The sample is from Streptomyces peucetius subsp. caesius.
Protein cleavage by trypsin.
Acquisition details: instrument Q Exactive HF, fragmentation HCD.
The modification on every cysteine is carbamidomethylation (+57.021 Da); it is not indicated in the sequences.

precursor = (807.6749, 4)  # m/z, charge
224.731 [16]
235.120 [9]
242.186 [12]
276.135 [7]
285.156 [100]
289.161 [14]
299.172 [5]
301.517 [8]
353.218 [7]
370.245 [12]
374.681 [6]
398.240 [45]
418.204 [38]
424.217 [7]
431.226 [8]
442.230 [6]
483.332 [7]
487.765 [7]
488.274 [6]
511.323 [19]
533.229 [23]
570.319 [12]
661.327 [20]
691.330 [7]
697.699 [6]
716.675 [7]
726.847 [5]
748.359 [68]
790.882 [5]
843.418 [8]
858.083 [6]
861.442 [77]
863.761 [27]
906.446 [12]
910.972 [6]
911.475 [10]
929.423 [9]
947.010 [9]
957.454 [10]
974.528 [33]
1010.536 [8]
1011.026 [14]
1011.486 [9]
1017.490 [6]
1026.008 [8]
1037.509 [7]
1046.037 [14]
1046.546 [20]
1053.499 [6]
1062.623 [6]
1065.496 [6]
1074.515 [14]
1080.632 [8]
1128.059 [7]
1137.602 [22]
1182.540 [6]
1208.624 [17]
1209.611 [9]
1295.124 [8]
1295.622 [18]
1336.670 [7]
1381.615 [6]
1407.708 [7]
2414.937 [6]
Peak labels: y3 +GGR at 289.161, y4 +E at 418.204, y5 +D at 533.229, y6 +K at 661.327, y7 +S at 748.359, y7(2+) at 374.681, y8 +L at 861.442, y8(2+) at 431.226, y9 +I at 974.528, y9(2+) at 487.765, y10 +Y at 1137.602, y11 +A at 1208.624, y12 +Q at 1336.670, y13 +A at 1407.708, y17(2+) at 957.454, y18(2+) +H at 1026.008, y19(2+) +P at 1074.515, y19(3+) at 716.675, y24(2+) at 1295.124, y24(3+) at 863.761, y25(3+) +K at 906.446, b3 +GQV at 285.156, b4 +I at 398.240, b5 +I at 511.323, b11 at 1080.632, b17(2+) at 910.972, b19(2+) +AQ at 1010.536, b20(2+) +A at 1046.037, b20(3+) at 697.699, y8-18 at 843.418, y18-17(2+) at 1017.490, y19-18(2+) at 1065.496, b11-18 at 1062.623, a4 at 370.245, int. PH at 235.120, int. IK at 242.186, int. PGSVT at 442.230, b17(2+)+i at 911.475, b20(2+)+i at 1046.546, y24(2+)+i at 1295.622
Candidate: GQVIIKPGSVTPHTEFEAQAYILSKDEGGR
Confidence: confident, 99%
Precursor error: +2.6 ppm | Cleavages seen: 18 of 29 | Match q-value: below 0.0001 | From protein: Elongation factor Tu (tuf, A0ABY6ICY7) | Species: Streptomyces peucetius | Neutral mass: 3226.670 Da | Stretches of unproven order: G1-V3, P7-T11, T14-E17, G28-R30